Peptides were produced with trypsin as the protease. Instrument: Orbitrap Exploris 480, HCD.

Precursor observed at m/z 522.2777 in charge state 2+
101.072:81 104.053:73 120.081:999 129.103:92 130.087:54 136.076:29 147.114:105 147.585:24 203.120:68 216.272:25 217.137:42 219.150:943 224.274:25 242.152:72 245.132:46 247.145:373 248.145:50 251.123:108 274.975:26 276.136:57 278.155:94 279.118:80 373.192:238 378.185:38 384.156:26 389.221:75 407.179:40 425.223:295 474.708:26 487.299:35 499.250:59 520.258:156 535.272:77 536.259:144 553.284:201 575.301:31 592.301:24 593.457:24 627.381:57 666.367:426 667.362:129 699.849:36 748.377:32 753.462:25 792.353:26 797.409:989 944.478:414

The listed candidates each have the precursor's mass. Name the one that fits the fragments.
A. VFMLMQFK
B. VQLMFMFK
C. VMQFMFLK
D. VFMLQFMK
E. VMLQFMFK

D
b and y ions matched to peaks: 7 for A, 3 for B, 2 for C, 9 for D and 3 for E.

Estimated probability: 0.99
Assigned peaks:
m/z 147.114: y1 +K
m/z 278.155: y2 +M
m/z 425.223: y3 +F
m/z 553.284: y4 +Q
m/z 666.367: y5 +L
m/z 797.409: y6 +M
m/z 944.478: y7 +F
m/z 247.145: b2 +VF
m/z 378.185: b3 +M
m/z 129.103: y1-H2O
m/z 130.087: y1-NH3
m/z 535.272: y4-H2O
m/z 536.259: y4-NH3
m/z 219.150: a2
m/z 217.137: internal-ML-CO
m/z 242.152: internal-LQ
m/z 245.132: internal-ML
m/z 251.123: internal-FM-CO
m/z 276.136: internal-QF
m/z 279.118: internal-FM
m/z 373.192: internal-MLQ
m/z 389.221: internal-LQF
m/z 407.179: internal-QFM
m/z 520.258: internal-FMLQ
m/z 101.072: immonium Q
m/z 104.053: immonium M
m/z 120.081: immonium F